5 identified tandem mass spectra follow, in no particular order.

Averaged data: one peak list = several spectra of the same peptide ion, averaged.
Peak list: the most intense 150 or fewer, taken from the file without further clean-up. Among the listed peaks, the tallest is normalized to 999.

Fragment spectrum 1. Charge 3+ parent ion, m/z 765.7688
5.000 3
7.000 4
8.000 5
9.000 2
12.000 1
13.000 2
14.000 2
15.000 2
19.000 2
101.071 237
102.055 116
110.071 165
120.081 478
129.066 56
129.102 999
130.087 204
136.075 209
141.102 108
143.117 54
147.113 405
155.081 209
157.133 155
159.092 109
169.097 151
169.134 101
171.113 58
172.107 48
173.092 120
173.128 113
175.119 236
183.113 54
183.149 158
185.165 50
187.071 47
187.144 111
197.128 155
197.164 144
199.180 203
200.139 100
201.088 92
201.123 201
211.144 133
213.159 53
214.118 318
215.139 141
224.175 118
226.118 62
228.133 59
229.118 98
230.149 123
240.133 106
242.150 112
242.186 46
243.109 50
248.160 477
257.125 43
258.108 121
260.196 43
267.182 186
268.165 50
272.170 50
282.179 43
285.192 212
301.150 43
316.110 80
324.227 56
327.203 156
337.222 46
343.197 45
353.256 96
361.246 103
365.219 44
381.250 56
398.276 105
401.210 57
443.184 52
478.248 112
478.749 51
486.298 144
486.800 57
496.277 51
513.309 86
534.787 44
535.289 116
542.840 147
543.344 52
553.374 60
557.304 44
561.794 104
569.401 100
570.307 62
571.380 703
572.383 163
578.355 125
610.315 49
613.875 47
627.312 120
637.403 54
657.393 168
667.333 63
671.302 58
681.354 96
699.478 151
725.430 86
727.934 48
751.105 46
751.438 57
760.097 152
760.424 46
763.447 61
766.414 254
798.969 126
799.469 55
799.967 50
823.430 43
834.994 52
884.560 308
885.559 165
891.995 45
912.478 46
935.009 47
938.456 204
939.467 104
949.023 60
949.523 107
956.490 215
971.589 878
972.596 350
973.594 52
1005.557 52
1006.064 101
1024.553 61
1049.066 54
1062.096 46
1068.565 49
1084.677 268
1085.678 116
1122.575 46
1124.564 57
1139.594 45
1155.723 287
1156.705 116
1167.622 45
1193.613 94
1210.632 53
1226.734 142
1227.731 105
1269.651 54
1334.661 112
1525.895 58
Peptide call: KLLD[Carboxy]NAAADLAAISGQKPLITK
Assignment confidence: 99%
PTMs: carboxylation on D4; Molecular formula: C101H175N27O33; Cleavages seen: 15 of 21; Protein match: Large ribosomal subunit protein uL5 (rplE, P62399); Protein positions: 48-69; Taxon: Escherichia coli; Order taken from the database: K1-L2, L3-A6, G15-Q16, P18-L19
Fragment ions: {"101.07": "imm. Q", "129.10": "y1-18", "130.09": "y1-17", "147.11": "y1", "169.13": "b3-18^2+", "173.13": "internal-IS-28", "183.11": "internal-IS-18", "183.15": "internal-PL-28", "187.07": "internal-AD", "187.14": "internal-IT-28", "197.13": "internal-IT-18", "201.12": "internal-IS", "211.14": "internal-PL", "214.12": "internal-AAA", "215.14": "internal-IT", "224.18": "b2-18", "229.12": "internal-DL", "230.15": "y2-18", "242.19": "b2", "248.16": "y2", "257.13": "internal-NAA", "258.11": "internal-AAD", "324.23": "internal-PLI", "343.20": "internal-AAIS", "361.25": "y3", "401.21": "internal-SGQK", "486.30": "y9^2+", "486.80": "y9^2+ isotope", "496.28": "b4-18", "535.29": "b10^2+", "542.84": "y10^2+", "543.34": "y10^2+ isotope", "553.37": "y5-18", "561.79": "b11-18^2+", "571.38": "y5", "572.38": "y5 isotope", "578.36": "y11^2+", "610.32": "b5-18", "613.88": "y12^2+", "681.35": "b6-18", "699.48": "y6", "727.93": "y14^2+", "760.10": "precursor-17^3+", "760.42": "precursor-17^3+ isotope", "763.45": "y15^2+", "798.97": "y16^2+", "799.47": "y16^2+ isotope", "799.97": "y16^2+ 2nd isotope", "823.43": "b8-18", "884.56": "y8", "885.56": "y8 isotope", "938.46": "b9-18", "939.47": "b9-18 isotope", "956.49": "b9", "971.59": "y9", "972.60": "y9 isotope", "973.59": "y9 2nd isotope", "1024.55": "b20^2+", "1084.68": "y10", "1085.68": "y10 isotope", "1122.58": "b11-18", "1155.72": "y11", "1193.61": "b12-18", "1226.73": "y12", "1227.73": "y12 isotope", "1525.90": "y15"}

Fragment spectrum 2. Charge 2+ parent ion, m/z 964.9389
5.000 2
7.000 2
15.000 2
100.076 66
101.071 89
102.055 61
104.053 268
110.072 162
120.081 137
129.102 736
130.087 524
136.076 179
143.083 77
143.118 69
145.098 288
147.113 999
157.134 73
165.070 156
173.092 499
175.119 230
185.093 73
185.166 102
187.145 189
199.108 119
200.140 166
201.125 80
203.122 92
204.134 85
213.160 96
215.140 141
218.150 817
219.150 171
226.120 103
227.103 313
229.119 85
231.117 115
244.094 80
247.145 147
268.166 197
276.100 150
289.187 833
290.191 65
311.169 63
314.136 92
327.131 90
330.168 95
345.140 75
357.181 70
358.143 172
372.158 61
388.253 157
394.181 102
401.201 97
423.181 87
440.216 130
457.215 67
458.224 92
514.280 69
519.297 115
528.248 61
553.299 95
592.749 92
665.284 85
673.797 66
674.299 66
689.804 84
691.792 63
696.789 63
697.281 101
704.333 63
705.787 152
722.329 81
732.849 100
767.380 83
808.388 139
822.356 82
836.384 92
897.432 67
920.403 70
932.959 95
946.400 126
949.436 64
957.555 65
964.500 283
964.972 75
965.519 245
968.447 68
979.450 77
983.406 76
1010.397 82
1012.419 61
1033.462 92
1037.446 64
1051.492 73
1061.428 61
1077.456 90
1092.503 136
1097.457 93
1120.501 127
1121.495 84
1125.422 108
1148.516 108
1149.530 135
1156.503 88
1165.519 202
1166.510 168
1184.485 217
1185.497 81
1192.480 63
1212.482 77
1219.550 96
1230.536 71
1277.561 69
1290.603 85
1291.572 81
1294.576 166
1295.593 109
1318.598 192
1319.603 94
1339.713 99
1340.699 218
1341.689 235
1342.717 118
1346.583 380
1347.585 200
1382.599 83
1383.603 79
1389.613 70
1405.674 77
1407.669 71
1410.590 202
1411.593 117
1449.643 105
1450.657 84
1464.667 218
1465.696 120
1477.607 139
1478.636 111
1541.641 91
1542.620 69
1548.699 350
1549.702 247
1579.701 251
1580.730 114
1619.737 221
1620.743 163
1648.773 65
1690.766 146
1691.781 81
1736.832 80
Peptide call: ATIDGLENM[Oxidation]NSPEMVAAK, carrying a sodium ion in place of a proton (+21.982 Da) at an undetermined site
Assignment confidence: 99%
Protein match: Small ribosomal subunit protein uS5 (rpsE, P0A7W1); Protein positions: 139-156; Taxon: Escherichia coli
Fragment ions: {"102.06": "imm. E", "104.05": "imm. M", "129.10": "y1-18", "130.09": "y1-17", "145.10": "a2", "147.11": "y1", "173.09": "b2", "200.14": "y2-18", "201.13": "y2-17", "218.15": "y2", "219.15": "y2 isotope", "268.17": "b3-18", "289.19": "y3", "290.19": "y3 isotope", "314.14": "internal-SPE", "330.17": "internal-TID", "358.14": "internal-PEM", "388.25": "y4", "401.20": "b4", "440.22": "b5-18", "457.22": "internal-PEMV", "458.22": "b5", "519.30": "y5", "528.25": "internal-PEMVA", "553.30": "b6-18", "704.33": "b7-18", "722.33": "b7", "808.39": "a8", "822.36": "y15^2+", "836.38": "b8", "920.40": "y17-18^2+", "983.41": "b9", "1033.46": "b10-64", "1097.46": "b10", "1120.50": "b11-64", "1121.50": "b11-64 isotope", "1156.50": "a11", "1184.49": "b11", "1185.50": "b11 isotope", "1294.58": "y12-64", "1295.59": "y12-64 isotope", "1346.58": "b13-64", "1347.59": "b13-64 isotope", "1382.60": "a13", "1383.60": "a13 isotope", "1407.67": "y13-64", "1410.59": "b13", "1411.59": "b13 isotope", "1464.67": "y14-64", "1477.61": "b14-64", "1541.64": "b14", "1542.62": "b14 isotope", "1579.70": "y15-64", "1580.73": "y15-64 isotope"}

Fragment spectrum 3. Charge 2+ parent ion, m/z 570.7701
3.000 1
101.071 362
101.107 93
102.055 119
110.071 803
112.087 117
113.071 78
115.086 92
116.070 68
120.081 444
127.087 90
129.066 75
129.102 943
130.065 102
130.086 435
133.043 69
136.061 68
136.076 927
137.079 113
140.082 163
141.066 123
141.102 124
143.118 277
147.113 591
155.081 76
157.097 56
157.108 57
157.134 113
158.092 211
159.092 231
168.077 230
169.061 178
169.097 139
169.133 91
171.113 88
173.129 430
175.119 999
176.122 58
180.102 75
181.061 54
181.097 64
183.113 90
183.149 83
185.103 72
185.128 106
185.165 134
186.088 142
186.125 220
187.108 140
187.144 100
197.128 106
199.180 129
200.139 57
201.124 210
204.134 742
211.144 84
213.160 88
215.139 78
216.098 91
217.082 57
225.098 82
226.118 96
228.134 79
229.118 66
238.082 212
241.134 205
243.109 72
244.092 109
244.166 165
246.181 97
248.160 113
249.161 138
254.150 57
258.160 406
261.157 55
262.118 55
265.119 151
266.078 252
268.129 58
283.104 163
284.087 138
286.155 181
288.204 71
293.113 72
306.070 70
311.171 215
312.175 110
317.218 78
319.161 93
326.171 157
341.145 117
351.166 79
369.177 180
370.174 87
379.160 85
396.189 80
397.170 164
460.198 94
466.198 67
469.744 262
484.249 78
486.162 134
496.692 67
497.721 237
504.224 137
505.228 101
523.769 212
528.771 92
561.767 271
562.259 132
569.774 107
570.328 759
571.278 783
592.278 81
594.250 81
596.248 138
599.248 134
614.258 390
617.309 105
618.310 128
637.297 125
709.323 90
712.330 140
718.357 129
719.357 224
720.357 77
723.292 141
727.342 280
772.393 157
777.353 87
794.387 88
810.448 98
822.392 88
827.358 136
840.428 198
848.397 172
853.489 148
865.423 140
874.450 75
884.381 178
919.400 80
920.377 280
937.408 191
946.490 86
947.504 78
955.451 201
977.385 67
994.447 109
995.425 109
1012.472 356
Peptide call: QGDLIC[Carbamidomethyl]LDGK + a sodium ion in place of a proton (+21.982 Da) (site open)
Assignment confidence: 99%
Protein match: Succinate--CoA ligase [ADP-forming] subunit beta (sucC, P0A836); Protein positions: 206-215; Taxon: Escherichia coli
Fragment ions: {"101.07": "a1", "101.11": "imm. K", "129.10": "y1-18", "130.09": "y1-17", "133.04": "imm. C(cam)", "147.11": "y1", "158.09": "a2", "168.08": "b2-18", "169.06": "b2-17", "186.09": "b2", "186.13": "y2-18", "187.11": "y2-17", "204.13": "y2", "283.10": "b3-18", "284.09": "b3-17", "341.15": "y3", "396.19": "b4-18", "397.17": "b4-17", "561.77": "precursor-18^2+", "562.26": "precursor-17^2+", "596.25": "y5-18", "614.26": "y5", "727.34": "y6", "840.43": "y7", "919.40": "b8-18", "920.38": "b8-17", "937.41": "b8", "955.45": "y8", "1012.47": "y9"}

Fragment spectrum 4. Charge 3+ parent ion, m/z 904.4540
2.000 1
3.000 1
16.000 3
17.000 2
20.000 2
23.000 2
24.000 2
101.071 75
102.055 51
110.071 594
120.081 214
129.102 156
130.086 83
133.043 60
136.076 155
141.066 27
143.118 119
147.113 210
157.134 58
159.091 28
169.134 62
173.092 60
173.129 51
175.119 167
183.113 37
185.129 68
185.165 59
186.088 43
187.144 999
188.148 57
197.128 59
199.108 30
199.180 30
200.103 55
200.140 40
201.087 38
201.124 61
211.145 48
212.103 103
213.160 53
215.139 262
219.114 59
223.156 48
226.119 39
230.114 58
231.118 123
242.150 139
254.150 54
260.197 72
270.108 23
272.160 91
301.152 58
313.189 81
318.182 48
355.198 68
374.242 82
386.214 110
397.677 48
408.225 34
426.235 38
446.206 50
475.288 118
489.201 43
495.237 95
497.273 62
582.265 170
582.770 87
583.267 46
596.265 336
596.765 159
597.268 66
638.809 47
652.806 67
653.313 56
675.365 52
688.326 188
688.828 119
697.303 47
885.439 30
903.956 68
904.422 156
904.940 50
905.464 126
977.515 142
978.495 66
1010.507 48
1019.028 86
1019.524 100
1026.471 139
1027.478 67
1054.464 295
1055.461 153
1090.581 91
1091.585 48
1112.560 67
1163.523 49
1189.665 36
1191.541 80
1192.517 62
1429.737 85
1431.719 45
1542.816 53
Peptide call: TLGTAAC[Carbamidomethyl]PPYHIAFVIGGTSAETNLK and a sodium ion in place of a proton (+21.982 Da), position not fixed by the fragments
Assignment confidence: 90%
Fragment ions: {"110.07": "imm. H", "120.08": "imm. F", "129.10": "y1-18", "130.09": "y1-17", "133.04": "imm. C(cam)", "136.08": "imm. Y", "147.11": "y1", "157.13": "internal-IA-28", "173.09": "internal-TA", "185.13": "internal-IA", "185.17": "internal-VI-28", "187.14": "a2", "188.15": "a2 isotope", "197.13": "b2-18", "212.10": "internal-GTA-18", "213.16": "internal-VI", "215.14": "b2", "219.11": "internal-AF", "230.11": "internal-GTA", "254.15": "b3-18", "260.20": "y2", "272.16": "b3", "301.15": "internal-GTAA", "318.18": "internal-AFV", "355.20": "b4-18", "374.24": "y3", "426.24": "b5-18", "475.29": "y4", "495.24": "internal-PPYH", "497.27": "b6-18", "885.44": "y8", "1010.51": "y19-17^2+", "1019.03": "y19^2+", "1019.52": "y19^2+ isotope", "1112.56": "y11", "1429.74": "y14", "1542.82": "y15"}

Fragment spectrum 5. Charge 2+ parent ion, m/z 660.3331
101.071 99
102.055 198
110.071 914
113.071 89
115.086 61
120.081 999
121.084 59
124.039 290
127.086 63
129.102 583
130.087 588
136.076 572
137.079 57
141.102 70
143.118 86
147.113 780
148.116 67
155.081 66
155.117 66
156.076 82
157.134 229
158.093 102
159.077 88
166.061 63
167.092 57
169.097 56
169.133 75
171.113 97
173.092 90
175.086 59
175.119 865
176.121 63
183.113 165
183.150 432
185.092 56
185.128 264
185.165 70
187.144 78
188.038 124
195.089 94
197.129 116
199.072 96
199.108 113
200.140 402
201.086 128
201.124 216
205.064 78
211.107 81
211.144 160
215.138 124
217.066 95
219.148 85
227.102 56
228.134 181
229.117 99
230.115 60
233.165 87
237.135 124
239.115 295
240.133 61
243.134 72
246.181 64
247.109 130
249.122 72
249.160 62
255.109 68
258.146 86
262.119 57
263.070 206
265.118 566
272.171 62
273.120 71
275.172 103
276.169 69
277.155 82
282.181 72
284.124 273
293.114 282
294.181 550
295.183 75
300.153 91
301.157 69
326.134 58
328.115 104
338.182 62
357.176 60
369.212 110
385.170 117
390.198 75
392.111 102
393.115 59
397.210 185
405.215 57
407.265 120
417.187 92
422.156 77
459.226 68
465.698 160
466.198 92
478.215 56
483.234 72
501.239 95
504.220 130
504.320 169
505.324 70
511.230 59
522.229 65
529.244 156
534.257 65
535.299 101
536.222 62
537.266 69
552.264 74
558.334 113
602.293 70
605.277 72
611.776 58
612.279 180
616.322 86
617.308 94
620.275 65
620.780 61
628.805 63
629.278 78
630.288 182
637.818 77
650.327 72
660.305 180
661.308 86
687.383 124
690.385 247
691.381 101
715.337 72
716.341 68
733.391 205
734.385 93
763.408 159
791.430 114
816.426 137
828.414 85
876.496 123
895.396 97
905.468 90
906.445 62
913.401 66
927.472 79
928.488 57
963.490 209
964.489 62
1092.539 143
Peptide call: NLEFEEAAQIR
Assignment confidence: 98%
PTMs: none; Molecular formula: C57H90N16O20; Cleavages seen: 6 of 10; Protein match: UvrABC system protein B (uvrB, P0A8F8); Protein positions: 649-659; Taxon: Escherichia coli; Order taken from the database: N1-L2, A7-I10
Fragment ions: {"101.07": "imm. Q", "102.06": "imm. E", "120.08": "imm. F", "121.08": "imm. F isotope", "158.09": "y1-17", "175.12": "y1", "176.12": "y1 isotope", "200.14": "a2", "211.11": "b2-17", "228.13": "b2", "357.18": "b3", "558.33": "y5", "687.38": "y6", "816.43": "y7", "963.49": "y8", "964.49": "y8 isotope", "1092.54": "y9"}

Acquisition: Species sampled: Escherichia coli. Fragmentation was carried out by HCD.